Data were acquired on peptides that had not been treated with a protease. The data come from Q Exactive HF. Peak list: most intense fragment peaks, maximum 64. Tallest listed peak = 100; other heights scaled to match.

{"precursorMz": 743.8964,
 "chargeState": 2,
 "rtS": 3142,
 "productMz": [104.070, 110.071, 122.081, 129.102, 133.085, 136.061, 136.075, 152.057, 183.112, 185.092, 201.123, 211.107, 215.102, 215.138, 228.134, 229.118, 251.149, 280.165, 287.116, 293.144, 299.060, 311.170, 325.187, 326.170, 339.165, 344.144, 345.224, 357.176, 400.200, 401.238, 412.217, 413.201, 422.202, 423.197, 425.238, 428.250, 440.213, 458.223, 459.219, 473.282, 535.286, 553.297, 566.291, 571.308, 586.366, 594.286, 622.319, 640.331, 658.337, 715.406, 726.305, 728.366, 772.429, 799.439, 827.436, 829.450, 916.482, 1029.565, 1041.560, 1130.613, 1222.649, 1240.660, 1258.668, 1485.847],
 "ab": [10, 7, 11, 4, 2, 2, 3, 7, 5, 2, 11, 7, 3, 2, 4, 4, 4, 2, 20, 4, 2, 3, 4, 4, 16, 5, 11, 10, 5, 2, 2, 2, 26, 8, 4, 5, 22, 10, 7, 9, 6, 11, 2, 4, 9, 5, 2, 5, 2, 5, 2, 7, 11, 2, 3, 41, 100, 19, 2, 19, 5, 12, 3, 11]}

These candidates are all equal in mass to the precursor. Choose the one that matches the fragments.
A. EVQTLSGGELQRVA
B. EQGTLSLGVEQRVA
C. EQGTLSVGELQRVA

A; EVQTLSGGELQRVA.

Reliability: 99%
Peaks accounted for:
ion	m/z
a2	201.123
b2-H2O	211.107
int TL	215.138
int VQ	228.134
b2	229.118
b3-H2O	339.165
y3	345.224
b3	357.176
b4-H2O	440.213
b4	458.223
y4	473.282
b5-H2O	553.297
b5	571.308
y5	586.366
b6-H2O	640.331
b6	658.337
y6	715.406
y7	772.429
y8	829.450
y9	916.482
y10	1029.565
y11	1130.613
y12-H2O	1240.660
y12	1258.668